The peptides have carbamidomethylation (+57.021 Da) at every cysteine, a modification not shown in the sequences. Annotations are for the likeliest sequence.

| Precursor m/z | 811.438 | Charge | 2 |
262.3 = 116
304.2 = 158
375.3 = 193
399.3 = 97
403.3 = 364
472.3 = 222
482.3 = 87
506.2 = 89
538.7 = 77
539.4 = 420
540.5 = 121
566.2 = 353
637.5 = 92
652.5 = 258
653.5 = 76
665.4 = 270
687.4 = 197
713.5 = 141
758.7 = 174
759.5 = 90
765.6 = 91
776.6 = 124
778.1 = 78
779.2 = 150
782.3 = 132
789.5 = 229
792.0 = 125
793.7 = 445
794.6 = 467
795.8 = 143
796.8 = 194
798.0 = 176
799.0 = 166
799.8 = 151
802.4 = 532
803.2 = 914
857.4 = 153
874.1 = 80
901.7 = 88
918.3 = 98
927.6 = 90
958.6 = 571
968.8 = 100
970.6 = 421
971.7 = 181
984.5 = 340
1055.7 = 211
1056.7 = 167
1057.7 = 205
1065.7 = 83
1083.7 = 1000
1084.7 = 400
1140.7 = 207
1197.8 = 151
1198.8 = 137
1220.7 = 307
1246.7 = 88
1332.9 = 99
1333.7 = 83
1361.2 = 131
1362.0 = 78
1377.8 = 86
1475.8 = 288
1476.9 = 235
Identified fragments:
y2+: 262.3
y4+: 482.3
y5+: 539.4
y6+: 652.5
y7+: 765.6
b7+: 857.4
b8+: 970.6
b9+: 1083.7
b10+: 1140.7
b11+: 1197.8
b13+: 1475.8
b3-H2O+: 399.3
b9-H2O+: 1065.7
a9+: 1055.7
prec-H2O++: 802.4
y5+ 13C: 540.5
y6+ 13C: 653.5
b8+ 13C: 971.7
b9+ 13C: 1084.7
b11+ 13C: 1198.8
b13+ 13C: 1476.9
Peptide candidates:
1. RPYQVNVLIGGYDK, 99%
Modifications: none | Molecular formula: C74H116N20O21 | Bond coverage: 7 of 13 | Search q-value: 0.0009 | Order not shown by the fragments: R1-V7

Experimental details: Source species: Saccharomyces cerevisiae. Cleavage enzyme: trypsin. The spectra were recorded on LTQ Orbitrap. Fragment masses are of low resolution, good to about 0.5 m/z.